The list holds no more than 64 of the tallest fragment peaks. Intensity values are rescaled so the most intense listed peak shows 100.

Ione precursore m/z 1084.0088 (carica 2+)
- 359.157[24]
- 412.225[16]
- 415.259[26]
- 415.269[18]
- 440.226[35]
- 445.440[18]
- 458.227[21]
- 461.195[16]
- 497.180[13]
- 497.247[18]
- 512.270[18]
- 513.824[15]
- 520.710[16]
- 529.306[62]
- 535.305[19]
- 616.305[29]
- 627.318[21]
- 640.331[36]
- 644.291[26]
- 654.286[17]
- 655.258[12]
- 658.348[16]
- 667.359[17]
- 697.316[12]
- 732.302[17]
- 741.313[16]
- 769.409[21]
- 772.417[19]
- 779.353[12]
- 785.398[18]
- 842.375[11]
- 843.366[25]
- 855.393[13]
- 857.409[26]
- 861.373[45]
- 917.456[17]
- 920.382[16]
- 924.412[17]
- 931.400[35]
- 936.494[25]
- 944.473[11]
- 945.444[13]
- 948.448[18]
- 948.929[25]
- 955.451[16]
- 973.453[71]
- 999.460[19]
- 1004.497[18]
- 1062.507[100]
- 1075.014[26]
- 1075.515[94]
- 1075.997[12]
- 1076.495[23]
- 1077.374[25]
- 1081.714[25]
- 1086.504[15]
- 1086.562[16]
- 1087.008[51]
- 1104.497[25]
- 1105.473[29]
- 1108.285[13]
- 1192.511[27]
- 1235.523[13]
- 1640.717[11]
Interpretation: GITWGEDTLMEYLENPK[Carbamyl]K
Assignment confidence: doubtful
Other candidates: GITWGEDTLMEYLENPKK[Carbamyl] (doubtful)
Positional isomers that this scan does not fully resolve.
Neutral mass: 2166.003 Da
Peaks accounted for for the first candidate:
- 359.157[24] <n/a>
- 412.225[16] <n/a>
- 415.259[26] <n/a>
- 415.269[18] <y3>
- 440.226[35] <b4-H2O>
- 445.440[18] <n/a>
- 458.227[21] <n/a>
- 461.195[16] <n/a>
- 497.180[13] <n/a>
- 497.247[18] <b5-H2O>
- 512.270[18] <y4-NH3>
- 513.824[15] <n/a>
- 520.710[16] <n/a>
- 529.306[62] <y4>
- 535.305[19] <n/a>
- 616.305[29] <a6>
- 627.318[21] <n/a>
- 640.331[36] <y5-H2O>
- 644.291[26] <b6>
- 654.286[17] <n/a>
- 655.258[12] <n/a>
- 658.348[16] <y5>
- 667.359[17] <n/a>
- 697.316[12] <n/a>
- 732.302[17] <n/a>
- 741.313[16] <b7-H2O>
- 769.409[21] <n/a>
- 772.417[19] <n/a>
- 779.353[12] <n/a>
- 785.398[18] <n/a>
- 842.375[11] <b8-H2O>
- 843.366[25] <n/a>
- 855.393[13] <y14++>
- 857.409[26] <n/a>
- 861.373[45] <n/a>
- 917.456[17] <y7-NH3>
- 920.382[16] <n/a>
- 924.412[17] <n/a>
- 931.400[35] <n/a>
- 936.494[25] <n/a>
- 944.473[11] <n/a>
- 945.444[13] <n/a>
- 948.448[18] <y15++>
- 948.929[25] <n/a>
- 955.451[16] <b9-H2O>
- 973.453[71] <b9>
- 999.460[19] <n/a>
- 1004.497[18] <n/a>
- 1062.507[100] <n/a>
- 1075.014[26] <p-H2O++>
- 1075.515[94] <p-NH3++>
- 1075.997[12] <n/a>
- 1076.495[23] <a10>
- 1077.374[25] <n/a>
- 1081.714[25] <n/a>
- 1086.504[15] <b10-H2O>
- 1086.562[16] <n/a>
- 1087.008[51] <n/a>
- 1104.497[25] <b10>
- 1105.473[29] <n/a>
- 1108.285[13] <n/a>
- 1192.511[27] <n/a>
- 1235.523[13] <n/a>
- 1640.717[11] <n/a>

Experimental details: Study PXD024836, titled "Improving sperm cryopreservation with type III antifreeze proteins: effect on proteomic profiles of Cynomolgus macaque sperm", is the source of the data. The study asks how antifreeze protein III (AFP III) protects cynomolgus macaque sperm during cryopreservation. Sperm proteomes of three groups were compared: fresh sperm, sperm frozen-thawed without AFP III, and sperm frozen-thawed with 0.1 µg/ml AFP III. Conditions of this sample: organism: Macaca fascicularis; material: sperm. Digestion of the proteins employed trypsin. The spectra were recorded on timsTOF Pro.